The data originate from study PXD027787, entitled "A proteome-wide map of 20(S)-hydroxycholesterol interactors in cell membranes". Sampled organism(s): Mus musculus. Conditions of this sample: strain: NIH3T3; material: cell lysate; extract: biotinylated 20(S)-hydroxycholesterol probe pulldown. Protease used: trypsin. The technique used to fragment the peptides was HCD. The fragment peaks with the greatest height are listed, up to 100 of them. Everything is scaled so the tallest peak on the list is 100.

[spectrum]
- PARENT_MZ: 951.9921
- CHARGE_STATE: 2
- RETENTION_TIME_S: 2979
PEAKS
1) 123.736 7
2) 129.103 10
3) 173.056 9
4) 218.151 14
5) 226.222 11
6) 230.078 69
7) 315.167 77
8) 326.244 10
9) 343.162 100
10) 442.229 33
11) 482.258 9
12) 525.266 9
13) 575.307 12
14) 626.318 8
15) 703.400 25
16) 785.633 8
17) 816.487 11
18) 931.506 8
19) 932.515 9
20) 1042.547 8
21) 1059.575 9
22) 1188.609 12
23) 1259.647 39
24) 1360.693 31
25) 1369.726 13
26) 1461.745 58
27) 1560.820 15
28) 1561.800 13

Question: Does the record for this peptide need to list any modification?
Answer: Yes, this peptide has carbamylation on the N-terminus.

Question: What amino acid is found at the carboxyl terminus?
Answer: The residue is lysine (K).

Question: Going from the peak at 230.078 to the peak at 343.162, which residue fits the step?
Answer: Peak-to-peak difference 113.084; matches leucine or isoleucine (L/I), residue mass 113.084.

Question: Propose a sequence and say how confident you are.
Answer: (+43.01)-EGIVTTAEQDIKEDIAK (90%)

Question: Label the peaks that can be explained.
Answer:
218.15  y2
575.31  y5
703.40  y6
816.49  y7
931.51  y8
1059.58  y9
1188.61  y10
1259.65  y11
1360.69  y12
1461.75  y13
1560.82  y14
173.06  b1
230.08  b2
343.16  b3
442.23  b4
129.10  y1-H2O
1042.55  y9-NH3
525.27  b5-H2O
626.32  b6-H2O
315.17  a3
932.52  y8 13C

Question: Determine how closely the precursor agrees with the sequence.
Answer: Compared with the calculated m/z (951.9864), the error amounts to +6.0 ppm.

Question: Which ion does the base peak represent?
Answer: m/z 343.162 represents b3, namely the first 3 residues (EGI), charge 1+.

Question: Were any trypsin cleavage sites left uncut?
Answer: Total missed: 1 (after K12).